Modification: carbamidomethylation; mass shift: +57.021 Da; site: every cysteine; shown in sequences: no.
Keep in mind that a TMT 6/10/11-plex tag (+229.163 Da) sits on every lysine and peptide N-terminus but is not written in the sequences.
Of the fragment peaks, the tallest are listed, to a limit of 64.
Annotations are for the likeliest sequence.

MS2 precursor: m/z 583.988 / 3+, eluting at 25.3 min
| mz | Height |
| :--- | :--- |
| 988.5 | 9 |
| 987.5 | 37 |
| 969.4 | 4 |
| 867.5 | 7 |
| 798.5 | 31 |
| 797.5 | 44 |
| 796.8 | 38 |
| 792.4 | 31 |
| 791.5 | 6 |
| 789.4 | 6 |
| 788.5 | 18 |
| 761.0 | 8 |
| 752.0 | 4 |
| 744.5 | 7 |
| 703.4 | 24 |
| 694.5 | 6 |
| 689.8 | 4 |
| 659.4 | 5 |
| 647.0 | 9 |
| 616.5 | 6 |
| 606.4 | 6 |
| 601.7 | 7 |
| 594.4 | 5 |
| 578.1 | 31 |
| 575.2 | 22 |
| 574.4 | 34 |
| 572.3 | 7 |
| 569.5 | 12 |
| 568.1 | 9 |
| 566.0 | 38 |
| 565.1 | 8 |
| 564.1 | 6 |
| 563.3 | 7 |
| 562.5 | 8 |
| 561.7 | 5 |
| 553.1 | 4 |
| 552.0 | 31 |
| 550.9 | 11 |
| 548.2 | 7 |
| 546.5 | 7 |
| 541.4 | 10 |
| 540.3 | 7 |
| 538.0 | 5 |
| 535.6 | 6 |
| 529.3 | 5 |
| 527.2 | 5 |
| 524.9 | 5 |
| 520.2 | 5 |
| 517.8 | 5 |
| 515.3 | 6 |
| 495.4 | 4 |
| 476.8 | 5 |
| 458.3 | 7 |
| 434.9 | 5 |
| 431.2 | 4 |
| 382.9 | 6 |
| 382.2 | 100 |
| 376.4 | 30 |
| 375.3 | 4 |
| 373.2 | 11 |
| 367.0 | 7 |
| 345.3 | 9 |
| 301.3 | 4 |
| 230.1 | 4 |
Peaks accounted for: 382.2 -> y5^2 | 568.1 -> y8^2 +QQD | 647.0 -> y10^2 +GT | 703.4 -> y11^2 +L | 345.3 -> b1 +D | 458.3 -> b2 +L | 616.5 -> b4 +GT | 744.5 -> b5 +Q | 987.5 -> b7 +QD | 788.5 -> b11^2 | 578.1 -> p-H2O^3 | 988.5 -> b7+i
Putative peptide: DLGTQQDSSGKR (0.99)
Mods: only the fixed ones
Chemical formula: C66[13C]8H126N20[15N]2O26
Intensity explained: 32%
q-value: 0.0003
Species: Homo sapiens
Precursor neutral mass: 1748.942 Da
Stretches of unproven order: G3-T4, Q6-D7, S8-K11

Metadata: Species: Homo sapiens. Proteins were cut into peptides with trypsin. Instrument: Orbitrap Fusion Lumos, CID. MS2 resolution: low (0.5 m/z tolerance).